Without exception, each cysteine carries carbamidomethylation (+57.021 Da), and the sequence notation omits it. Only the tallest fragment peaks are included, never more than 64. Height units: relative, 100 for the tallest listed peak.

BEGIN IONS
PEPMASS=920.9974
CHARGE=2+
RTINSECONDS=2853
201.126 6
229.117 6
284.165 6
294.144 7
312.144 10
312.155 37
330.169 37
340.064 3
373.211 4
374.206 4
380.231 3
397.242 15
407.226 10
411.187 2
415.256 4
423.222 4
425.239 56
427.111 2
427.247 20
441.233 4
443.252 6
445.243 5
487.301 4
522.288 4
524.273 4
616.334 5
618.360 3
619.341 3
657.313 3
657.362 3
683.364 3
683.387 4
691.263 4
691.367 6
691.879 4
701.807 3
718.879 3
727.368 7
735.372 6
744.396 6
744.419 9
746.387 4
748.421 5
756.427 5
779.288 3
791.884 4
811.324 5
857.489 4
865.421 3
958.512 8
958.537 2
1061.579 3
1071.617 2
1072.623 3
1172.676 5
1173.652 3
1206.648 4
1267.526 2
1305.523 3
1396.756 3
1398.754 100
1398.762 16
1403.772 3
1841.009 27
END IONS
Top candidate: EVTIPETITLQELAQR - very likely
Precursor error: -7.6 ppm; Intensity explained: 46%; Bond coverage: 10 of 15; Protein: Translation initiation factor IF-2 (infB, Q57AA0); Location: 377-392; Taxon: Brucella abortus
Fragment assignments:
* 201.126 = a2
* 229.117 = b2
* 312.155 = b3-H2O
* 330.169 = b3
* 415.256 = a4
* 425.239 = b4-H2O
* 441.233 = int(TIPE)
* 443.252 = b4
* 487.301 = y4
* 522.288 = b5-H2O
* 616.334 = y5
* 691.367 = y12-NH3^2+
* 727.368 = y6-NH3
* 744.396 = y6
* 756.427 = y13^2+
* 857.489 = y7
* 958.537 = y8
* 1071.617 = y9
* 1072.623 = y9 isotope
* 1172.676 = y10
* 1398.762 = y12
* 1841.009 = parent

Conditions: Material from Brucella abortus was analysed. The proteins underwent trypsin digestion. Acquired on timsTOF Pro.